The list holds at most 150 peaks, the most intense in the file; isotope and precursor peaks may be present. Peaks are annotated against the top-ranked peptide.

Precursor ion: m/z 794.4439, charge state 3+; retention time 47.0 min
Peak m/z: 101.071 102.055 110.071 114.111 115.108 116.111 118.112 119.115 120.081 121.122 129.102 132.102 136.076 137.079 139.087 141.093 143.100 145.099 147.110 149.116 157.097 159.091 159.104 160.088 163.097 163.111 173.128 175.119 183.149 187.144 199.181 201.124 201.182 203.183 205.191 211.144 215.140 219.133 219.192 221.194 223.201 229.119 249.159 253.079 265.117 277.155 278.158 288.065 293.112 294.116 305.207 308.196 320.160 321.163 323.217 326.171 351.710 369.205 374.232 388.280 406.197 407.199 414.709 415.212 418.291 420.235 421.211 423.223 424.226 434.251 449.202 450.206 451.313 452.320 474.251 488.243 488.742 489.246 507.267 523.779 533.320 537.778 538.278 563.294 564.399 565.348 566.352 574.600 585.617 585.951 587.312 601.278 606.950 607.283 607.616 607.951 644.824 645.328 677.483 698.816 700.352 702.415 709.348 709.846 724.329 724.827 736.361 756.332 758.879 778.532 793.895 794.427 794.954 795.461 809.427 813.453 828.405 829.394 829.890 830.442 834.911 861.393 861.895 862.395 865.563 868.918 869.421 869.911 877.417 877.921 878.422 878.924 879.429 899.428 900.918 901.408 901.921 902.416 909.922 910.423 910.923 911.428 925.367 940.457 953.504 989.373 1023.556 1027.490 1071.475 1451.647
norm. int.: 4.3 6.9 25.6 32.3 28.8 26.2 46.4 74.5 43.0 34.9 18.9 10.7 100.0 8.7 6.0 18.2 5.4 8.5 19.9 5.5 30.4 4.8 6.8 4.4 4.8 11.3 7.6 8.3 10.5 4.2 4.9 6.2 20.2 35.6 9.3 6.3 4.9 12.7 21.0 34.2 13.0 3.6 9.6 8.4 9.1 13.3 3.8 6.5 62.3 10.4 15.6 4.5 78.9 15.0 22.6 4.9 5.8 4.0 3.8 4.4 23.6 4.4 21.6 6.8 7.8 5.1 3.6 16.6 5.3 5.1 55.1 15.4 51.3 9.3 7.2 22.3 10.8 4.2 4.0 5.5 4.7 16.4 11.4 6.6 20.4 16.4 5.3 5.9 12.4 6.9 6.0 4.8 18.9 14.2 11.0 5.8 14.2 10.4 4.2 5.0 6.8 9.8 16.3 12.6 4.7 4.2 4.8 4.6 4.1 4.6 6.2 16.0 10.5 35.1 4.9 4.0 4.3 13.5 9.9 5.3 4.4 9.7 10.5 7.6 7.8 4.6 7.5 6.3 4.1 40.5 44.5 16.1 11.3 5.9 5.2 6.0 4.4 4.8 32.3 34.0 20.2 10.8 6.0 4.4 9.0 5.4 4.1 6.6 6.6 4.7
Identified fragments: 451.313 = y1 +K[+304.2054], 564.399 = y2 +I, 677.483 = y3 +I, 778.532 = y4 +T, 865.563 = y5 +S, 434.251 = b1 +[+304.2054]-E, 563.294 = b2 +E, 700.352 = b3 +H, 828.405 = b4 +Q, 414.709 = b4^2, 488.243 = b5^2 +F, 537.778 = b6^2 +V, 587.312 = b7^2 +V, 644.824 = b8^2 +D, 709.348 = b9^2 +E, 758.879 = b10^2 +V, 406.197 = b4-NH3^2, 101.071 = imm Q, 102.055 = imm E, 110.071 = imm H, 114.111 = reporter, 115.108 = reporter, 116.111 = reporter, 118.112 = reporter, 119.115 = reporter, 121.122 = reporter, 415.212 = b4^2 isotope, 452.320 = y1 isotope, 488.742 = b5^2 isotope, 489.246 = b5^2 2nd isotope, 538.278 = b6^2 isotope, 645.328 = b8^2 isotope, 709.846 = b9^2 isotope
Putative peptide: [+304.2054]-EEHQFVVDEVSTIIK[+304.2054]
Reliability: confident, 99%
Modified residues: an iTRAQ 8-plex tag on the N-terminus and an iTRAQ 8-plex tag on K15; Elemental formula: C93[13C]14H173N25[15N]2O33; Mass error: -0.0 ppm; Explained intensity: 28%; Protein match: Putative dynein light chain Tctex-type 1 (C7M84_006545, A0A3R7PRR6); Location: 8-22; Species: Penaeus vannamei; Neutral mass: 2380.310 Da; Termini: one end was not made by the enzyme

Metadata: The origin of the sample is Penaeus vannamei. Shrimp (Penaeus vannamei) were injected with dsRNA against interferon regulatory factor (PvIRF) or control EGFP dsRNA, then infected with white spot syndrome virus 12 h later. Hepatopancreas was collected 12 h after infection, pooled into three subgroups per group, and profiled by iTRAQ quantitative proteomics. The peptides come from proteins digested with trypsin. Note that the instrument was Q Exactive HF.